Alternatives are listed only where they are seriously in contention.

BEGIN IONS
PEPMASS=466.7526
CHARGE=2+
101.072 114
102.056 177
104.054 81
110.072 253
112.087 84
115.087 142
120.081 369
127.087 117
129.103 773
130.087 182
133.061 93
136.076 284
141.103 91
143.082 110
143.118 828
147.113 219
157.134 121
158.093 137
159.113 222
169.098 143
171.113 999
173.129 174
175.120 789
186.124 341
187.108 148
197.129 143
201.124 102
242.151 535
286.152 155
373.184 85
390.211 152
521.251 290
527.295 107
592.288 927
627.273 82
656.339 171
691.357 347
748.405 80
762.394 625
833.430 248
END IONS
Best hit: VAAVAMSQR
Match confidence: confident
Competing matches: none close
Modified residues: none | Elemental formula: C38H69N13O12S | Monoisotopic mass: 931.4909 Da | Share of listed intensity explained: 60% | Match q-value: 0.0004 | Protein: Probable ATP-dependent RNA helicase DHX37 (DHX37, Q8IY37) | Position in protein: 309-317 | Protein's organism: Homo sapiens | Precursor neutral mass: 931.491 Da | Order not shown by the fragments: S7-Q8
Annotated peaks: imm Q at 101.072 | imm M at 104.054 | imm R-NH3 at 112.087 | internal-AA-CO at 115.087 | internal-AA at 143.082 | a2 at 143.118 | y1-NH3 at 158.093 | b2 at 171.113 | y1 at 175.120 | b3 at 242.151 | y2-NH3 at 286.152 | y3-NH3 at 373.184 | y3 at 390.211 | y4 at 521.251 | y5 at 592.288 | y6 at 691.357 | y7 at 762.394 | y8 at 833.430

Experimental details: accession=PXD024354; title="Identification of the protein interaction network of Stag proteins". Derived from Homo sapiens. The sample: strain: HCT116 RAD21-mAID-mClover OsTIR1; material: chromatin-bound protein immunoprecipitate. Proteins were proteolysed with trypsin. Instrument of acquisition: Q Exactive. Peaks come from MaxQuant's processed lists, in which most multiply charged fragments are given as 1+.